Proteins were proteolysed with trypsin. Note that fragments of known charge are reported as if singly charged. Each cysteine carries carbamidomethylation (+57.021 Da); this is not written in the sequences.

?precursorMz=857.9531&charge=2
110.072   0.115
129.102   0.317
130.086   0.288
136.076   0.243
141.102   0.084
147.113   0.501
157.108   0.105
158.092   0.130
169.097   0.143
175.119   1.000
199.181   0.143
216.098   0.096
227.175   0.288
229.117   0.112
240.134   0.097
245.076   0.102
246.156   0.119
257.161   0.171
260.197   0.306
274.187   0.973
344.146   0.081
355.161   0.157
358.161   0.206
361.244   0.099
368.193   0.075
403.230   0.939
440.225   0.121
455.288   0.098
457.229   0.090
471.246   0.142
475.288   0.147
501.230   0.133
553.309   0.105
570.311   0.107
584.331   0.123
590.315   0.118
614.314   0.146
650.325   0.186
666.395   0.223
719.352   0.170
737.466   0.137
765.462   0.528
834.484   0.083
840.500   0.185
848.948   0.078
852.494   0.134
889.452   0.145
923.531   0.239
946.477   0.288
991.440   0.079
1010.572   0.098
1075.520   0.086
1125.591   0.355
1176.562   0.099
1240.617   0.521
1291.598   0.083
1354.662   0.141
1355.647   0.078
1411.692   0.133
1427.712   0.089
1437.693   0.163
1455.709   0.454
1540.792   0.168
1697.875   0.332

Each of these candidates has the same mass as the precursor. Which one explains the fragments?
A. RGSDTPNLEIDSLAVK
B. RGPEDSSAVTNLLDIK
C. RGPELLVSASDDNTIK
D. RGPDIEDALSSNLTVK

Select C (RGPELLVSASDDNTIK). Matches (b and y ions) = 1 for A, 5 for B, 16 for C and 1 for D.

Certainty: very strong, 99%
Assignments:
y1: 147.113
y2: 260.197
y3: 361.244
y4: 475.288
y5: 590.315
b4: 440.225
b5: 553.309
b6: 666.395
b7: 765.462
b8: 852.494
b9: 923.531
b10: 1010.572
b11: 1125.591
b12: 1240.617
b13: 1354.662
b14: 1455.709
y1-H2O: 129.102
y1-NH3: 130.086
y15-H2O: 1540.792
b8-H2O: 834.484
b14-H2O: 1437.693
b14-H2O(2+): 719.352
a7: 737.466
a14: 1427.712
p-H2O(2+): 848.948
int ELLV: 455.288